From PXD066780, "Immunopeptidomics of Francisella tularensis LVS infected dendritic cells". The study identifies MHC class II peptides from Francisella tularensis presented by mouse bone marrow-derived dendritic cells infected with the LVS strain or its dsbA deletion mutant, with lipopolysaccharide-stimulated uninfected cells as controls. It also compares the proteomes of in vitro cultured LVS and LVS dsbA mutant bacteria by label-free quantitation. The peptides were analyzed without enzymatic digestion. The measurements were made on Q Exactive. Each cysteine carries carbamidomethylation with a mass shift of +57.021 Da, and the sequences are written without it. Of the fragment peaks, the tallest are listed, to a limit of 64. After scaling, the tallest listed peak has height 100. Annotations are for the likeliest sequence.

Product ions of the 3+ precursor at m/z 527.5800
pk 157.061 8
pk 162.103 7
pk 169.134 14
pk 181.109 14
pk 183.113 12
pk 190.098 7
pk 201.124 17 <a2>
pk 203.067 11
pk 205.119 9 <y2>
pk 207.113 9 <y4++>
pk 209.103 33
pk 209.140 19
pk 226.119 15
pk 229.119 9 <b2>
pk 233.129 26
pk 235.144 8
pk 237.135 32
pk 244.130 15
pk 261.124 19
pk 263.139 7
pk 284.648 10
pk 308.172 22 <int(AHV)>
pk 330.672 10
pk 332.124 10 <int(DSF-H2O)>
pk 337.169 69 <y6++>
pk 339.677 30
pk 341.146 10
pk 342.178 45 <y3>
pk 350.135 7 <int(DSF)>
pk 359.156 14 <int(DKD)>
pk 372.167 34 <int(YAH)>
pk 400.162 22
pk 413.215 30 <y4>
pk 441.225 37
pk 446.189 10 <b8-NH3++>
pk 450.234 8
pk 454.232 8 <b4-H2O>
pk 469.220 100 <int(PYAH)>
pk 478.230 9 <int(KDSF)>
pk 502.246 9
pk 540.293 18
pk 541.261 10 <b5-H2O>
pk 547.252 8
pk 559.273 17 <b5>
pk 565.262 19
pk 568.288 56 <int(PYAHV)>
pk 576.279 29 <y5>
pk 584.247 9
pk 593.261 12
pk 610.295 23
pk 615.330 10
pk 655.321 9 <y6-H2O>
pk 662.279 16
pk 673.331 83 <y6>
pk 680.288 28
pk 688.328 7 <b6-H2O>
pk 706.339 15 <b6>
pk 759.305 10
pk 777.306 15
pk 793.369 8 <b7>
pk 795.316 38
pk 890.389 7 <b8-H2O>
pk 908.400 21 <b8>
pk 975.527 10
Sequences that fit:
- LDKDSFSDPYAHVS	confident, 99%
Modified residues: none
Theoretical neutral mass: 1579.7155 Da
Share of listed intensity explained: 53%
Bond coverage: 9 of 13
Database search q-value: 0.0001
Residues whose order the peaks leave open: L1-D2, K3-S5, V13-S14